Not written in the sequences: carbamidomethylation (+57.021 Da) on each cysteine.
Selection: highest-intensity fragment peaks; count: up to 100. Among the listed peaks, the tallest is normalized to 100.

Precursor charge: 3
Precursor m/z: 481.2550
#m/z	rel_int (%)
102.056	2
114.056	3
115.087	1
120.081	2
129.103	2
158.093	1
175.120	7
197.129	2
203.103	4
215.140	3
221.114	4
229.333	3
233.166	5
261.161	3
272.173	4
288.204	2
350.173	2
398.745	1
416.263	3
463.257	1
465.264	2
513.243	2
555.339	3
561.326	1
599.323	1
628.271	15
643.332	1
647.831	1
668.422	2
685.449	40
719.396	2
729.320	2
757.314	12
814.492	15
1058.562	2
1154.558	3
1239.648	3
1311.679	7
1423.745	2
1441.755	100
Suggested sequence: [Acetyl]-ANREDEIRQLR
Match probability: 99%
PTMs: acetylation on the N-terminus; Molecular formula: C58H100N22O21; Precursor error: -0.1 ppm; Matched intensity: 83%; Bonds covered: 8 of 10
Fragment assignments:
ion	m/z
y1 +R	175.12
y2 +L	288.20
y3 +Q	416.26
y5 +IR	685.45
y6 +E	814.49
y7++ +D	465.26
y8 +E	1058.56
b1 +[Acetyl]-A	114.06
b4 +NRE	513.24
b5 +D	628.27
b6 +E	757.31
b9 +IRQ	1154.56
y1-NH3	158.09
y4-NH3	555.34
y5-NH3	668.42
y6-H2O++	398.75
y9-NH3++	599.32
y10-NH3	1311.68
a6	729.32
parent	1441.76
Imm-E	102.06

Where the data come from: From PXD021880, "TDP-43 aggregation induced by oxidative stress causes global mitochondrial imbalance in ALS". organism=Mus musculus. Protein digestion was performed with trypsin. Data acquired on Q Exactive HF. Processing: isotope clusters collapsed and converted to charge 1; other peaks left as measured.